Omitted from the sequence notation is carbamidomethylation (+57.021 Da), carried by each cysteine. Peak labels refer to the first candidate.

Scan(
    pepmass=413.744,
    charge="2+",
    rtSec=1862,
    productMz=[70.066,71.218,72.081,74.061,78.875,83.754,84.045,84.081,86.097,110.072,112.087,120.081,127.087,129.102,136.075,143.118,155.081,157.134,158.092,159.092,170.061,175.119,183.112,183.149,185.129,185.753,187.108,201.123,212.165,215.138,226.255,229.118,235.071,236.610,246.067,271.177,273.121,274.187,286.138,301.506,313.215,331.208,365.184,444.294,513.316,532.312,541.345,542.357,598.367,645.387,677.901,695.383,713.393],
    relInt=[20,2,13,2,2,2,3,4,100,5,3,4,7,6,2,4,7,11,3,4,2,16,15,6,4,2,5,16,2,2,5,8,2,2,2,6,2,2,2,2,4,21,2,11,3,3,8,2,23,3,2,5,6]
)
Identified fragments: 175.119 (y1 +R), 274.187 (y2 +V), 331.208 (y3 +G), 444.294 (y4 +I), 541.345 (y5 +P), 271.177 (y5 2+), 598.367 (y6 +G), 713.393 (y7 +D), 229.118 (b2 +LD), 286.138 (b3 +G), 158.092 (y1-NH3), 695.383 (y7-H2O), 365.184 (b4-H2O), 201.123 (a2), 127.087 (int GP-CO), 155.081 (int GP), 70.066 (P immonium), 72.081 (V immonium), 86.097 (L/I immonium), 112.087 (R-NH3 immonium)
Proposed peptides:
#1 LDGPIGVR (0.99)
PTMs: none | Share of listed intensity explained: 70% | From protein: Phenylalanine--tRNA ligase beta subunit (pheT, A0ABY6I5A8) | Protein positions: 281-288 | Order taken from the database: none

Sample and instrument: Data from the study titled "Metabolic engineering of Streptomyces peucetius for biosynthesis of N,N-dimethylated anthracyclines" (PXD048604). The sample is from Streptomyces peucetius subsp. caesius. Proteins were subjected to digestion with trypsin. Acquisition details: instrument Q Exactive HF, fragmentation HCD.